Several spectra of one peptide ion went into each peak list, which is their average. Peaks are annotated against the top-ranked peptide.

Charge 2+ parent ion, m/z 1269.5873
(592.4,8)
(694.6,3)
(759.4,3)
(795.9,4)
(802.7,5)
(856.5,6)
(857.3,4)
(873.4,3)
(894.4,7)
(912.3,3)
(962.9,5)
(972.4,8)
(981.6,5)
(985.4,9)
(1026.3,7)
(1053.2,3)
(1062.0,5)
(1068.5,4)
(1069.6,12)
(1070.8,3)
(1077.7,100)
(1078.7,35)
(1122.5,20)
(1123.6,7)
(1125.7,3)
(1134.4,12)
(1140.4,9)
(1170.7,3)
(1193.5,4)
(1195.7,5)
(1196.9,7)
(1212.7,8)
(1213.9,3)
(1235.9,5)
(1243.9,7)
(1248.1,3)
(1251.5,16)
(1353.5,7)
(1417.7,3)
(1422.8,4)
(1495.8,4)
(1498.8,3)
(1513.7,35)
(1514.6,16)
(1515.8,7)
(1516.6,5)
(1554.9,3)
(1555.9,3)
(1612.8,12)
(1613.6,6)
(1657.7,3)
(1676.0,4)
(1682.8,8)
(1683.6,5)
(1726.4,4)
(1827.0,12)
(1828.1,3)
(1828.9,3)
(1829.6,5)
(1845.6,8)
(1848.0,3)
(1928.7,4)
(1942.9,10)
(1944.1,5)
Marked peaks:
  592.4 y5
  856.5 y7 +YT
  985.4 y8 +E
  1122.5 y9 +H
  1193.5 y10 +A
  1353.5 y11 +C(cam)
  1513.7 y12 +C(cam)
  1612.8 y13 +V
  1827.0 y15 +TL
  1077.7 y18²⁺ +PDD
  1134.4 y19²⁺ +L
  1682.8 b15
  1495.8 y12-H2O
  1123.6 y9+i
  1514.6 y12+i
  1828.1 y15+i
ID: LSALPDDTLVC(cam)C(cam)AHEYTLSNMK - 99%
Mods: carbamidomethylation on C11 and carbamidomethylation on C12 | Formula: C107H172N28O37S3 | Share of listed intensity explained: 49% | Protein's organism: Escherichia coli | Order not shown by the fragments: L1-A3, P5-D7, T8-L9, Y16-T17, L18-K22

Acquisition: The sample was taken from Escherichia coli. Fragmentation method: CID. Fragment tolerance: 0.5 m/z.